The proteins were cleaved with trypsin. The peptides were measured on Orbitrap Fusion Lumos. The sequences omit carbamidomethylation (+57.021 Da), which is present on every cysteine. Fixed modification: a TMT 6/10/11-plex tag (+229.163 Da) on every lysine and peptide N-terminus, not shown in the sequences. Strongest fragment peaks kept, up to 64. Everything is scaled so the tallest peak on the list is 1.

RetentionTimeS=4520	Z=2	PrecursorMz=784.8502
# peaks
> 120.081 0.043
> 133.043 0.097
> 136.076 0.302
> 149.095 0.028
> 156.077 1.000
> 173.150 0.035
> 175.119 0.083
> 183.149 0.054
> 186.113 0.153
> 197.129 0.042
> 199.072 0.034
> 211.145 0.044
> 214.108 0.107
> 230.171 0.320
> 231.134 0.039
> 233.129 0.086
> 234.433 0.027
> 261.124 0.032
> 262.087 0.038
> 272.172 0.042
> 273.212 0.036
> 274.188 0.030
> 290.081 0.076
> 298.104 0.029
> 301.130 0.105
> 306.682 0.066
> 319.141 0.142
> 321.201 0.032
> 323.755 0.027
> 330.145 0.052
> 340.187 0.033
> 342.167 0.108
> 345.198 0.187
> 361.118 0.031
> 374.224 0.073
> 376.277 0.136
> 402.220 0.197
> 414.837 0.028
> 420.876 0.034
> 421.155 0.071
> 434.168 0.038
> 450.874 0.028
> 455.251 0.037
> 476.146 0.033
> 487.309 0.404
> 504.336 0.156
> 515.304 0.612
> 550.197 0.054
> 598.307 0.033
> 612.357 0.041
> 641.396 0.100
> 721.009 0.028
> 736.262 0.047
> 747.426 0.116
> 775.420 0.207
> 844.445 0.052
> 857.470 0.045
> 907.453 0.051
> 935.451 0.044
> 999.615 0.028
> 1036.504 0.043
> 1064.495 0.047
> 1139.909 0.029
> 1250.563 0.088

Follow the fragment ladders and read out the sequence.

A neutral mass of 1567.686 Da follows from the precursor at m/z 784.8502 with charge 2+.

y ladder (C-terminus first), start = water + proton (19.018):
y1 156.077: +137.059 = H
y2 319.141: +163.064 = Y
y3 434.168: +115.027 = D
Whole peptide (MH+) minus the last y ion: 1134.53 = a stretch of undetermined residues

b series, N-terminal residue first, counted from a proton (1.007):
b1 345.198: +344.191 = D with the terminal +229.16
b2 402.220: +57.022 = G
b3 515.304: +113.084 = L/I
b4 612.357: +97.053 = P
b5 775.420: +163.063 = Y
b6 935.451: +160.031 = C(+57.02)
b7 1064.495: +129.044 = E
b? 1250.563: +186.068 = a gap that fits W, or A + D, or E + G (order open)
Mass difference, last b ion to MH+ minus H2O: 300.12 = a gap that fits H + Y, or N + W (order open)

Between the cleavages of b 1064.495 and y 434.168, by the precursor mass: 71.04 = A

It matches DGLPYCEADYH, which is 1567.682 Da by calculation. Caveat: nothing in these steps tells L from I.

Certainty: firm, 99%
Matched peaks:
m/z 156.077: y1
m/z 319.141: y2
m/z 434.168: y3
m/z 345.198: b1
m/z 402.220: b2
m/z 515.304: b3
m/z 612.357: b4
m/z 775.420: b5
m/z 935.451: b6
m/z 1064.495: b7
m/z 1250.563: b9
m/z 301.130: y2-H2O
m/z 374.224: a2
m/z 487.309: a3
m/z 747.426: a5
m/z 907.453: a6
m/z 1036.504: a7
m/z 183.149: internal LP-CO
m/z 211.145: internal LP
m/z 233.129: internal PY-CO
m/z 261.124: internal PY
m/z 262.087: internal CE-CO
m/z 290.081: internal CE
m/z 361.118: internal CEA
m/z 421.155: internal PYC
m/z 476.146: internal CEAD
m/z 550.197: internal PYCE
m/z 736.262: internal PYCEAD
m/z 133.043: imm(C(cam))
m/z 136.076: imm(Y)
m/z 230.171: whole tag